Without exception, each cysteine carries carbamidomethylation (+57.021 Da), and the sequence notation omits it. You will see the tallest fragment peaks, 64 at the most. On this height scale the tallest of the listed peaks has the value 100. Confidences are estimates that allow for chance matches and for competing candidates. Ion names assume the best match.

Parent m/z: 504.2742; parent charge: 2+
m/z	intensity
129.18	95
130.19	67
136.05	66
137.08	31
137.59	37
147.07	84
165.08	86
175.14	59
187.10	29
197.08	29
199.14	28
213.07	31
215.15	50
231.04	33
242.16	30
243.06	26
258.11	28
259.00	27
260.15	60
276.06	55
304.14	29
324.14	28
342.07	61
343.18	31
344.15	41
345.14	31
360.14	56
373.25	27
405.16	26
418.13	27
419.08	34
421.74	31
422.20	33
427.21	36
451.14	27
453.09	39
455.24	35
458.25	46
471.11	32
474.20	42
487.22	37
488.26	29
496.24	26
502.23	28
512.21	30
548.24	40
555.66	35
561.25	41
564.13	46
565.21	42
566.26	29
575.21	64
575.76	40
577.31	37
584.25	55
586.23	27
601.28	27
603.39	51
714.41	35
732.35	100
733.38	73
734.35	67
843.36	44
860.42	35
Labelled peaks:
m/z 147.07: y(1)
m/z 242.16: y(2)-H2O
m/z 258.11: b(2)-H2O
m/z 260.15: y(2)
m/z 276.06: b(2)
m/z 373.25: y(3)
m/z 405.16: b(3)
m/z 496.24: precursor-NH3^2
m/z 502.23: y(4)
m/z 586.23: y(5)-NH3
m/z 603.39: y(5)
m/z 732.35: y(6)
m/z 860.42: y(7)
Peptide: FQETELLK (0.99)
Modified residues: none | Chemical formula: C46H74N10O15 | Theoretical neutral mass: 1006.5335 Da | Precursor mass error: +0.3 ppm | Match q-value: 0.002 | Taxon: Trichodesmium erythraeum | Neutral mass: 1006.534 Da

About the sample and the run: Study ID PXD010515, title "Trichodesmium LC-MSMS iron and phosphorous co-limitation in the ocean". The sample material stems from Trichodesmium erythraeum IMS101. Experimental condition: strain: IMS101. Proteolytic enzyme: trypsin. Run on Orbitrap Fusion. Expect fragment mass errors of up to 0.5 m/z.